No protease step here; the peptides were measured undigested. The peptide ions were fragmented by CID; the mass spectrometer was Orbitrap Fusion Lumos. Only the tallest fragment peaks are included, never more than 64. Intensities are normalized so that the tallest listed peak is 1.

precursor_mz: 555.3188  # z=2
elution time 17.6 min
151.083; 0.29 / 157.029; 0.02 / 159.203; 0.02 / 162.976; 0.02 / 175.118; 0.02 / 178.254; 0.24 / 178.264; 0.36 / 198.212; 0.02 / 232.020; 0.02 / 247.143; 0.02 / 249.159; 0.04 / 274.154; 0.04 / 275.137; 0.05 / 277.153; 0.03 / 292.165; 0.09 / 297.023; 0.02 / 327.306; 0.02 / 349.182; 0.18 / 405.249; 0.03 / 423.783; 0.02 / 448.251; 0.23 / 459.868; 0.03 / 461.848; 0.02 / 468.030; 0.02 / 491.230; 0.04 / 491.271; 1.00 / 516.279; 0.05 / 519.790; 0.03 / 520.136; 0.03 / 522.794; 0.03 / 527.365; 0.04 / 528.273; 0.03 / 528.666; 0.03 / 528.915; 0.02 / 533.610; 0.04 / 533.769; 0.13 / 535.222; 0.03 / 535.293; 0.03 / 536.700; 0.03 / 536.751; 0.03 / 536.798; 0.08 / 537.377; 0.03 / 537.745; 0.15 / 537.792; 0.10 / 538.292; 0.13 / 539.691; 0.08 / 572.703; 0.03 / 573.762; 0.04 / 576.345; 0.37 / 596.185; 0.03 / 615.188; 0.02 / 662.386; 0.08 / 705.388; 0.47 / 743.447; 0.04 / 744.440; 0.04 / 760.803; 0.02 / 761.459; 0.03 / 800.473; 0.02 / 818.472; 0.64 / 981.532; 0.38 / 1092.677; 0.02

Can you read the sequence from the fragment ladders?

The precursor m/z of 555.3188 at charge 2+ translates to a neutral mass of 1108.623 Da.

Beginning at water plus a proton (19.018), read the y ions from the C-terminus:
y1 175.118: +156.100 = R
y3 349.182: +174.064 = a gap, perhaps A + C, or S + S
y4 448.251: +99.069 = V
y5 576.345: +128.094 = K
y6 705.388: +129.043 = E
y7 818.472: +113.084 = L/I
y8 981.532: +163.060 = Y
MH+ - last y ion: 128.10 = K

b ions, from the N-terminus, starting at a proton (1.007):
b2 292.165: +291.158 = a gap, perhaps K + Y
b3 405.249: +113.084 = L/I
b5 662.386: +257.137 = a gap, perhaps E + K, or R + T
b6 761.459: +99.073 = V
What remains between the final b ion and the whole peptide (MH+, less water)? 330.16 = a gap, not read here

Combined: KYLEKV(174.064 Da)R. These steps give only the mass of each gap. Each L may be isoleucine.

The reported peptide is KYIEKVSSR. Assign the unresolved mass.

SS accounts for the 174.064 gap (calc. 174.064).
Peptide mass: 1108.624 Da (calculated).

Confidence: near certain, 99%
Fragment annotation: y1 (175.12); y3 (349.18); y4 (448.25); y5 (576.35); y6 (705.39); y7 (818.47); y8 (981.53); y8^2 (491.27); b2 (292.17); b3 (405.25); b5 (662.39); b6 (761.46); b2-H2O (274.15); b2-NH3 (275.14); b4-H2O (516.28); b6-H2O (743.45); internal YI-CO (249.16); internal YI (277.15)